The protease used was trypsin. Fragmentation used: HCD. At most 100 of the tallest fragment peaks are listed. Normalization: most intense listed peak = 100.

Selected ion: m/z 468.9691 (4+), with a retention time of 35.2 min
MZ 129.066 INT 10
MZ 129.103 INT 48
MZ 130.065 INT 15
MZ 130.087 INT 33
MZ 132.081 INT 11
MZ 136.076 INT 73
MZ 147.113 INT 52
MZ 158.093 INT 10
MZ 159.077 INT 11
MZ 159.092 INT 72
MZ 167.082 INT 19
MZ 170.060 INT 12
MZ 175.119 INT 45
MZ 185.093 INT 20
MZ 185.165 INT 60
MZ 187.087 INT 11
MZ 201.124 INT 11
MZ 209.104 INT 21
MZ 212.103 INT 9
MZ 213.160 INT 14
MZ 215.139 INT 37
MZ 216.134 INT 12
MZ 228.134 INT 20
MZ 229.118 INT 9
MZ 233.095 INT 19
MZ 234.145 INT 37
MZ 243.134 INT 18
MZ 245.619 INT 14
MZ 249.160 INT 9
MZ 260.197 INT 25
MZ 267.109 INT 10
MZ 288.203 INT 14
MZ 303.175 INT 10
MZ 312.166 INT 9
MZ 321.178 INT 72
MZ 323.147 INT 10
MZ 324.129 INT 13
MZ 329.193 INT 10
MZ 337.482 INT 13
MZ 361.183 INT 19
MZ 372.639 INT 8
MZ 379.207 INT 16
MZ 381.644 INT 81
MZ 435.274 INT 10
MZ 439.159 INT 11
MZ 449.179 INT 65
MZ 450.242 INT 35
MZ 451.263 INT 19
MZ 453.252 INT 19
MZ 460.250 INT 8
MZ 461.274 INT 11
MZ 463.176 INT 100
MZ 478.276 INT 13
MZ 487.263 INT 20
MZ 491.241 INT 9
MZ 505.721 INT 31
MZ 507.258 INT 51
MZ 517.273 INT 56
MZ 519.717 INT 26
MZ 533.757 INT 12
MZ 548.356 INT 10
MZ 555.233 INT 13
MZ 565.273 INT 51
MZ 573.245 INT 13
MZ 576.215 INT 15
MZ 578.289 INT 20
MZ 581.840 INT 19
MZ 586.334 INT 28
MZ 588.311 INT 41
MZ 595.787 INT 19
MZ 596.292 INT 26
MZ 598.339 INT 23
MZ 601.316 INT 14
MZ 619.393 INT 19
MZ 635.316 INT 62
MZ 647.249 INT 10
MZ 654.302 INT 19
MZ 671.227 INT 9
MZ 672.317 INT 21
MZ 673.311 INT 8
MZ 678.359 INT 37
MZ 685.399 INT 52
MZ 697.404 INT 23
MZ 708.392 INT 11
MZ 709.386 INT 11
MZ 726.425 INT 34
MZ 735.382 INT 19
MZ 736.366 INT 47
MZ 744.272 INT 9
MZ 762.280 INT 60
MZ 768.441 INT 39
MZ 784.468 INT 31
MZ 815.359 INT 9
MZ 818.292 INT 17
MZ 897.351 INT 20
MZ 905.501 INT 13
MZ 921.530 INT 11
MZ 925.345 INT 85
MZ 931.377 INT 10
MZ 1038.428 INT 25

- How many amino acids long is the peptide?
  Length: 17 residues.

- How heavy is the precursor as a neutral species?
  Result 1871.847 Da; calc: (m/z − 1.00728) × 4.

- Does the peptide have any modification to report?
  None to report.

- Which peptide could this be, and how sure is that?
  GDHEHADYIVTGAWSSK [0.99]

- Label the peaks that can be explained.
  129.103: y1-18, 130.087: y1-17, 136.076: immonium Y, 147.113: y1, 159.092: immonium W, 216.134: y2-18, 234.145: y2, 245.619: y4-17^2, 321.178: y3, 324.129: b6^2, 372.639: b7-18^2, 381.644: b7^2, 439.159: b4, 463.176: b8^2, 507.258: y4, 519.717: b9^2, 576.215: b5, 578.289: y5, 635.316: y6, 647.249: b6, 736.366: y7, 744.272: b7-18, 762.280: b7, 897.351: a8, 925.345: b8, 1038.428: b9

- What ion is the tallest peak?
  m/z 463.176 is b8^2: the first 8 residues (GDHEHADY), charge 2+.

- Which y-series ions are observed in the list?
  y1, y2, y3, y4, y5, y6 and y7.